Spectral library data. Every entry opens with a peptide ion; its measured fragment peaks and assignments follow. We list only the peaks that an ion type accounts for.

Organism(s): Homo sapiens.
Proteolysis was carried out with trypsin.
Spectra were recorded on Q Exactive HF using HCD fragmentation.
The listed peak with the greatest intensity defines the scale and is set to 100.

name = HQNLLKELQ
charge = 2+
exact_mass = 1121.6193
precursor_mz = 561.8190
129.066(8.0%) y1-H2O;
130.050(48.4%) y1-NH3;
147.077(100.0%) y1;
242.150(17.3%) y2-H2O;
243.134(9.1%) y2-NH3;
249.098(27.8%) b2-NH3;
260.160(31.0%) y2;
266.125(44.5%) b2;
341.219(12.4%) internal-NLL;
356.193(15.6%) internal-QNL;
362.158(12.1%) b3-H2O;
371.229(10.9%) internal-LKE;
380.167(19.3%) b3;
432.240(8.0%) b7++;
465.257(11.7%) a4;
493.252(35.3%) b4;
517.298(20.3%) y4;
578.341(12.6%) a5;
589.310(7.7%) b5-NH3;
606.337(53.6%) b5;
845.462(13.3%) b7-H2O;
857.503(7.6%) y7
$$$$
Assignment confidence: confident

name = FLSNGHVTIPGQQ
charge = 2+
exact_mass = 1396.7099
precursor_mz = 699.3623
120.081(100.0%) imm(F);
130.050(21.7%) y1-NH3;
147.077(34.2%) y1;
155.082(6.8%) internal-PG;
201.124(4.0%) internal-LS;
233.165(12.5%) a2;
257.125(9.9%) y2-H2O;
258.108(15.1%) y2-NH3;
275.136(4.4%) y2;
283.140(32.0%) internal-PGQ;
315.129(6.7%) y3-NH3;
332.157(5.0%) y3;
412.183(19.8%) y4-NH3;
429.210(45.0%) y4;
628.322(4.4%) a6;
656.315(11.2%) b6;
727.391(5.8%) a7;
755.382(8.1%) b7;
838.419(17.2%) b8-H2O;
856.431(9.8%) b8;
941.521(4.1%) a9;
951.503(14.3%) b9-H2O;
969.518(10.4%) b9
$$$$
Assignment confidence: confident

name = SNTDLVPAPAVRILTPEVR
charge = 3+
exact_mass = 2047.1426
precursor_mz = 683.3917
141.102(6.2%) internal-PA-CO;
169.097(9.0%) internal-PA;
175.119(18.6%) y1;
185.056(10.7%) b2-NH3;
199.071(4.3%) internal-TD-H2O;
201.124(10.8%) internal-DL-CO;
202.082(36.4%) b2;
216.098(7.0%) internal-NT;
217.082(6.5%) internal-TD;
229.119(6.5%) internal-DL;
274.187(59.6%) y2;
285.120(6.2%) b3-H2O;
303.130(7.5%) b3;
312.155(6.5%) internal-TDL-H2O;
330.166(9.4%) internal-TDL;
400.147(10.3%) b4-H2O;
401.130(9.5%) b4-NH3;
418.157(16.5%) b4;
483.254(4.0%) y4-NH3;
500.282(4.7%) y4;
513.231(8.9%) b5-H2O;
514.216(7.0%) b5-NH3;
531.241(8.2%) b5;
601.327(4.2%) y5;
612.297(5.0%) b6-H2O;
613.285(3.9%) b6-NH3;
630.311(3.8%) b6;
709.927(100.0%) y13++;
759.461(18.4%) y14++;
816.000(9.9%) y15++;
827.498(4.0%) y7;
873.517(8.2%) y16++;
924.041(7.1%) y17++;
1233.733(4.0%) y11-NH3
$$$$
Assignment confidence: confident

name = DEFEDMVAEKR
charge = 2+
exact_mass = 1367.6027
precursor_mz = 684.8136
120.081(100.0%) imm(F);
175.119(42.7%) y1;
217.082(53.2%) a2;
245.077(96.2%) b2;
303.214(34.2%) y2;
392.146(45.1%) b3;
503.293(40.2%) y4;
602.362(37.5%) y5;
636.212(11.1%) b5;
733.403(38.7%) y6;
848.433(67.2%) y7;
977.471(55.3%) y8;
1124.539(38.1%) y9
$$$$
Assignment confidence: confident